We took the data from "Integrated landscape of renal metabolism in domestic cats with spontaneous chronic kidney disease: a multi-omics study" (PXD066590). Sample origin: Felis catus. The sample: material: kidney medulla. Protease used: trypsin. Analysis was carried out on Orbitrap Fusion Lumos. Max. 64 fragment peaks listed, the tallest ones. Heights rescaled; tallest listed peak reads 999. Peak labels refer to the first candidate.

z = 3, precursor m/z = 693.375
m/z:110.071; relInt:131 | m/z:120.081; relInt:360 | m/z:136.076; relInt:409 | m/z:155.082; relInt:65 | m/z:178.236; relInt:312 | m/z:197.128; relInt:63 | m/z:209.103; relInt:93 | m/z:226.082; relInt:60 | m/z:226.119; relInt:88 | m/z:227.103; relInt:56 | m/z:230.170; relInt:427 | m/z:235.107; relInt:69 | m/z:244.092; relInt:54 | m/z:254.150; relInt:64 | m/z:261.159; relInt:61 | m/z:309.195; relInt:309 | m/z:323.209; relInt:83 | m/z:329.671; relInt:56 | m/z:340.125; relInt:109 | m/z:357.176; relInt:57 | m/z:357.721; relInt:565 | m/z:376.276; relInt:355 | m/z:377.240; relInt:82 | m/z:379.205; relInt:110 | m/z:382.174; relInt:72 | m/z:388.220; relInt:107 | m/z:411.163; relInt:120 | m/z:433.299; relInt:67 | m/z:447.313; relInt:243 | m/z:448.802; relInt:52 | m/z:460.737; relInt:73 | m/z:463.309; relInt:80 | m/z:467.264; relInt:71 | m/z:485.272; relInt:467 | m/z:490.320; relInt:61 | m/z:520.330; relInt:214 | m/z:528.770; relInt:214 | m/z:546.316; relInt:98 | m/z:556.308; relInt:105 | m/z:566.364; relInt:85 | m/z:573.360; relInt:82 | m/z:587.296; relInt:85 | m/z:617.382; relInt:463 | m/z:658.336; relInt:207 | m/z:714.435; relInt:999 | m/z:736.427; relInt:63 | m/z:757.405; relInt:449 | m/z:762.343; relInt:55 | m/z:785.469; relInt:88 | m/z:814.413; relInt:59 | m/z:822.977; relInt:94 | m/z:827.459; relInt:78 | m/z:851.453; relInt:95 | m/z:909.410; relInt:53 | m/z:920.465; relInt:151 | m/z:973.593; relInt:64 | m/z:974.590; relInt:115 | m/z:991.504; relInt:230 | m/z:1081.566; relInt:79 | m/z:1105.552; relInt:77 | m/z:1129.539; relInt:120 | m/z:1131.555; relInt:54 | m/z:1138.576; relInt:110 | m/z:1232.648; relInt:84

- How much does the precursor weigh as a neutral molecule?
  The expression (m/z − 1.00728) × 3 evaluates to 2077.103 Da.

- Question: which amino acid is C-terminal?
  Residue: lysine (K).

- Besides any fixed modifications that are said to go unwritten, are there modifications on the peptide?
  The answer is yes: a TMT 6/10/11-plex tag on K18.

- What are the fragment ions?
  376.276	y1
463.309	y2
520.330	y3
617.382	y4
309.195	y4^2
714.435	y5
357.721	y5^2
785.469	y6
244.092	b2
762.343	b7
909.410	b8
226.082	b2-18
340.125	b3-18
411.163	b4-18
155.082	internal PG
235.107	internal YA
261.159	internal FL
382.174	internal YAF
120.081	imm. F
136.076	imm. Y
230.170	intact tag

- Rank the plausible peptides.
  ENNAVYAFLGLTAPPGSK[TMT6plex] (99%)